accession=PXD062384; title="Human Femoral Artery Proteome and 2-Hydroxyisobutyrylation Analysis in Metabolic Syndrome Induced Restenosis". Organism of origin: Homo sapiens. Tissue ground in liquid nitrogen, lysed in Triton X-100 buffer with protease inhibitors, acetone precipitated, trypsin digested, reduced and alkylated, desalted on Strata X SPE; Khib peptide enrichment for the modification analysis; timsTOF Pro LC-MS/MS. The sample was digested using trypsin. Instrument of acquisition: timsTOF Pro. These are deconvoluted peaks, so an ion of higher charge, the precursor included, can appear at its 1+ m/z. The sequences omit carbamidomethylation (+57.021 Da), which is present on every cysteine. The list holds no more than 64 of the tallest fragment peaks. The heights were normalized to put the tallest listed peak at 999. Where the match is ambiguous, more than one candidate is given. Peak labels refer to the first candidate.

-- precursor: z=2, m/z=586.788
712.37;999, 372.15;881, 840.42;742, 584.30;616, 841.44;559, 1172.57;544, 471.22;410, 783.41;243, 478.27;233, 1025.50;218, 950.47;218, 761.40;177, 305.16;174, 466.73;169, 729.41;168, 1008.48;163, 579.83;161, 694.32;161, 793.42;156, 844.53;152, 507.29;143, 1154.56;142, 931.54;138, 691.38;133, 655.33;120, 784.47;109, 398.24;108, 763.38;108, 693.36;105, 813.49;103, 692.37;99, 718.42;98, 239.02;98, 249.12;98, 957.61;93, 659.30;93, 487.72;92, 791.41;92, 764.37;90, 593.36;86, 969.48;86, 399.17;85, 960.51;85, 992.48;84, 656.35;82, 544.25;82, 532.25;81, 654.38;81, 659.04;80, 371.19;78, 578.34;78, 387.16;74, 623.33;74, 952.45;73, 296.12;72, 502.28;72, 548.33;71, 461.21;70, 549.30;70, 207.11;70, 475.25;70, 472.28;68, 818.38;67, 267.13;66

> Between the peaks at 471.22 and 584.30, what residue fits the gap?
For a gap of 113.08, the match is leucine or isoleucine (L/I), with residue mass 113.08.

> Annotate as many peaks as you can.
305.16 = a3; 372.15 = y3; 461.21 = b5; 471.22 = y4; 584.30 = y5; 712.37 = y7; 783.41 = y8; 840.42 = y9; 950.47 = y10-H2O; 1008.48 = b11-NH3; 1025.50 = b11; 1172.57 = precursor

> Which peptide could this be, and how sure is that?
FGQGAGALVHSE (prob. 0.99)

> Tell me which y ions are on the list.
y3, y4, y5, y7, y8 and y9.

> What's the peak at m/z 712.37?
At m/z 712.37 the ion is y7, which denotes the last 7 residues (GALVHSE), charge 1+.

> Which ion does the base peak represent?
m/z 712.37 is labelled y7, which refers to the last 7 residues (GALVHSE), charge 1+.